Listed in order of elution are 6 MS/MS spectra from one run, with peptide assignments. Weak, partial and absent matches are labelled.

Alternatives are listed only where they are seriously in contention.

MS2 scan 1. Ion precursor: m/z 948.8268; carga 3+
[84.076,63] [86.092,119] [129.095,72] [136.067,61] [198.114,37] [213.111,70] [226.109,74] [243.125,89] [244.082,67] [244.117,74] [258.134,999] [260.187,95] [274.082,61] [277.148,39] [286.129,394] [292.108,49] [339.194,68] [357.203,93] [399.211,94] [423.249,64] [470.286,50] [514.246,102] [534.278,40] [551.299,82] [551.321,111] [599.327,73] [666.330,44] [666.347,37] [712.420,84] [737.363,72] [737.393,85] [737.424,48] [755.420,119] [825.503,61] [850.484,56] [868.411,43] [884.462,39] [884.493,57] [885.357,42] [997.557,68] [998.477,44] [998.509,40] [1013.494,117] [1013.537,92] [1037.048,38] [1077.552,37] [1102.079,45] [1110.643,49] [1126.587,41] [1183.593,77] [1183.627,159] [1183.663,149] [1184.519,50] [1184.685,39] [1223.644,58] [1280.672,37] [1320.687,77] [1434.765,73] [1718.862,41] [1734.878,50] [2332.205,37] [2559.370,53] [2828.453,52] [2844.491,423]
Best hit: (cam)-DILDKIELIGNENHGLYLADQYIK
Confidence: leaning
Other possibilities: D(cam)ILDKIELIGNENHGLYLADQYIK (doubtful)
Measured neutral mass: 2843.459 Da
Peak assignments (top candidate):
514.246	b4
551.321	y4
666.347	y5
737.393	y6
737.424	b6-H2O
755.420	b6
850.484	y7
884.462	b7
997.557	b8
1013.537	y8
1102.079	y19^2
1110.643	b9
1183.627	y10
1223.644	y21^2
1320.687	y11
1434.765	y12
1718.862	b15
1734.878	y15
2559.370	y22
2844.491	prec

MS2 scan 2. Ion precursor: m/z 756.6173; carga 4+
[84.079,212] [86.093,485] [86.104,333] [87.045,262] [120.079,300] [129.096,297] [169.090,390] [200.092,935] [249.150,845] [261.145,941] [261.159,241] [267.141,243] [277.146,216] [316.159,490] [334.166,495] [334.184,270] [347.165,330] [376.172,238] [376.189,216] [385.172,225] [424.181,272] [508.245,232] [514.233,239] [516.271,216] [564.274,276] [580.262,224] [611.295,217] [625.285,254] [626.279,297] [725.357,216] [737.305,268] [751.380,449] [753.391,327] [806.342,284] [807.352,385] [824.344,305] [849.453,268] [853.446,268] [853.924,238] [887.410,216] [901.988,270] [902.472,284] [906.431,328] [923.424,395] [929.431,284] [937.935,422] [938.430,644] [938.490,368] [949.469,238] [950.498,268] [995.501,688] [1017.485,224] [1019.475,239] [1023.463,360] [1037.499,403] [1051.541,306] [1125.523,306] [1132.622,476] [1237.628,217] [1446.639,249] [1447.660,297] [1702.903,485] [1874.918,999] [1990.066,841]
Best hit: AQFFENSVLLPAFINAHTHFEFSN(deam)NK
Confidence: tentative
Other possibilities: AQFFENSVLLPAFINAHTHFEFSNN(deam)K (doubtful)
Measured neutral mass: 3022.440 Da
Peak assignments (top candidate):
120.079	imm F
261.159	y2
347.165	b3
376.172	int. HTH
376.189	y3
806.342	b7-H2O
824.344	b7
923.424	b8
929.431	y16-NH3^2
937.935	y16^2
938.430	y16^2 isotope
950.498	b17^2
1019.475	b9-NH3
1023.463	y8
1446.639	y12
1874.918	y16

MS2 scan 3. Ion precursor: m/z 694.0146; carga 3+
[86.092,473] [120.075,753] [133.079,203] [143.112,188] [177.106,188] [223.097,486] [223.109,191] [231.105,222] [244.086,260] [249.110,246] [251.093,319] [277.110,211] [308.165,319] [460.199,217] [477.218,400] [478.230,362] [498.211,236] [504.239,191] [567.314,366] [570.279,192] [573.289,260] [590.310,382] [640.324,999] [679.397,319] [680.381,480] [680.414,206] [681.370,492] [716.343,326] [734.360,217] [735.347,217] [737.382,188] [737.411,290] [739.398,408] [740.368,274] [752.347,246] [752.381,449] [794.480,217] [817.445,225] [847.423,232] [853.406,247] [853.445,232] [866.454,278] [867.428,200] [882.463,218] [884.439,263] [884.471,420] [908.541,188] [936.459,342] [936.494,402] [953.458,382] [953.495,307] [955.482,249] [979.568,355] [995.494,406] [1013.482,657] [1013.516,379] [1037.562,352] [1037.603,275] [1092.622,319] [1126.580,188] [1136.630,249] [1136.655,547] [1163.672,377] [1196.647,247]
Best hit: (cam)-IHFNAVNTLEFFLSQDK
Confidence: leaning
Other possibilities: IH(cam)FNAVNTLEFFLSQDK (doubtful)
Protein's organism: Helicobacter pylori
Measured neutral mass: 2079.022 Da
Peak assignments (top candidate):
460.199	y4-NH3
573.289	y5-NH3
590.310	y5
640.324	b5
737.382	y6
739.398	b6
853.445	b7
866.454	y7-H2O
867.428	y7-NH3
884.439	y7
936.459	b8-H2O
955.482	y16^2
995.494	y8-H2O
1013.482	y8
1126.580	y9

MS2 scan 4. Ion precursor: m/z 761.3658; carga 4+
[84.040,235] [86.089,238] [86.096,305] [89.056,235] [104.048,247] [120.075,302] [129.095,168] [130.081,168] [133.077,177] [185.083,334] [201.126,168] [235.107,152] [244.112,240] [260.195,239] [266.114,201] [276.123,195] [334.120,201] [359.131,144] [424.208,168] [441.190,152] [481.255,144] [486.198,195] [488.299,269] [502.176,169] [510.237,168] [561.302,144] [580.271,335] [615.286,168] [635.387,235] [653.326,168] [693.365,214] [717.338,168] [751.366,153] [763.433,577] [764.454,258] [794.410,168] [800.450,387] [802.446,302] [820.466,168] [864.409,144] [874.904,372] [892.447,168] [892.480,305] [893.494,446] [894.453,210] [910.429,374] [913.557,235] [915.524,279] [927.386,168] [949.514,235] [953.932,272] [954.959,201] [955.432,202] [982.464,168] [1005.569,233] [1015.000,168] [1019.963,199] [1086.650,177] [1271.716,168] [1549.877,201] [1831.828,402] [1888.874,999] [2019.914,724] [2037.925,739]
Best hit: GVSAHQITTGEAC(cam)H(cam)LEASMIEGAFDLLK
Confidence: doubtful
Other possibilities: GVSAHQITTGE(cam)AC(cam)HLEASMIEGAFDLLK (doubtful); GVSAHQITTGEAC(cam)HLE(cam)ASMIEGAFDLLK (doubtful)
Measured neutral mass: 3041.434 Da
Peak assignments (top candidate):
86.096	imm L/I
260.195	y2
488.299	y4
635.387	y5
693.365	b7
763.433	y7
794.410	b8
864.409	y23^3
874.904	b16^2
892.480	y8
910.429	b17^2
953.932	b18^2
1005.569	y9
1888.874	b18-H2O
2019.914	b19-H2O
2037.925	b19

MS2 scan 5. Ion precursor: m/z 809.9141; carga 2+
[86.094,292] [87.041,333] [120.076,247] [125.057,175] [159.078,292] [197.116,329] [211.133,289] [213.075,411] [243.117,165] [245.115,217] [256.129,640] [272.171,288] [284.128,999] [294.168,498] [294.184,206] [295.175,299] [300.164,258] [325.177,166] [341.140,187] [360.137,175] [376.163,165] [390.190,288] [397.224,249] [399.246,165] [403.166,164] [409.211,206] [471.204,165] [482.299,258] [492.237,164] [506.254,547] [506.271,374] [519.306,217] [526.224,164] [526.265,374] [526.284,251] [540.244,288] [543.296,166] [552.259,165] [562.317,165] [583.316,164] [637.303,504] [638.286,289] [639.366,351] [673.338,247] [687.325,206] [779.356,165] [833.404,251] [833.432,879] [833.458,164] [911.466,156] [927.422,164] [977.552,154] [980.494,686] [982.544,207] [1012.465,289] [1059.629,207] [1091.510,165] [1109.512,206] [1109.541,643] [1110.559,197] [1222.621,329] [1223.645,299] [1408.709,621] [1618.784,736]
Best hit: IPWIEFPVMPDFK
Confidence: leaning
Measured neutral mass: 1617.814 Da
Peak assignments:
86.094	imm L/I
294.184	y2
397.224	b3
409.211	y3
506.254	y4
526.265	int. PWIE
637.303	y5
673.338	int. PWIEF
687.325	int. PVMPDF
833.432	y7
980.494	y8
982.544	b8
1091.510	y9-H2O
1109.541	y9
1222.621	y10
1408.709	y11

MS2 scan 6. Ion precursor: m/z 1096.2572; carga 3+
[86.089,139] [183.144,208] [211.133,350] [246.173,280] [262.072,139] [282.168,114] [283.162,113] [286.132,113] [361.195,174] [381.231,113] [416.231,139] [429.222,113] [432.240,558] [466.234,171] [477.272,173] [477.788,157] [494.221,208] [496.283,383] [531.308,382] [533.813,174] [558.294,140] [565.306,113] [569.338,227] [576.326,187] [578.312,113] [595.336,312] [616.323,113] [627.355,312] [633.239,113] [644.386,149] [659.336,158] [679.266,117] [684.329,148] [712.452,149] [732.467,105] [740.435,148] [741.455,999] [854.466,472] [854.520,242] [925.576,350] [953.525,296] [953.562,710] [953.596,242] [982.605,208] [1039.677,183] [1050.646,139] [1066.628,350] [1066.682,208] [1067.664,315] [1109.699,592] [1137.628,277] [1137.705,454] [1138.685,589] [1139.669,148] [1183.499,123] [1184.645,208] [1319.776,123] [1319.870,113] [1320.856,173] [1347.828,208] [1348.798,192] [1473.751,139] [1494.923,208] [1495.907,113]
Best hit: (cam)-RSGGIVIGGVIAPIFFATC(cam)EDSGALPIVADVK
Confidence: doubtful
Measured neutral mass: 3285.750 Da
Peak assignments:
432.240	y4
477.272	b10^2
531.308	y5
533.813	b11^2
569.338	b12^2
627.355	b6
644.386	y6
740.435	b7
741.455	y7
854.466	b9
854.520	y8
925.576	y9
953.562	b10
982.605	y10
1066.628	b11
1184.645	y12
1347.828	b14
1473.751	y14

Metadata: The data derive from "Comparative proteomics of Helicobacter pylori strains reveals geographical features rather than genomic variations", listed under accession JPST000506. Sample details: organism: Helicobacter pylori. Peptides were generated by digestion with trypsin.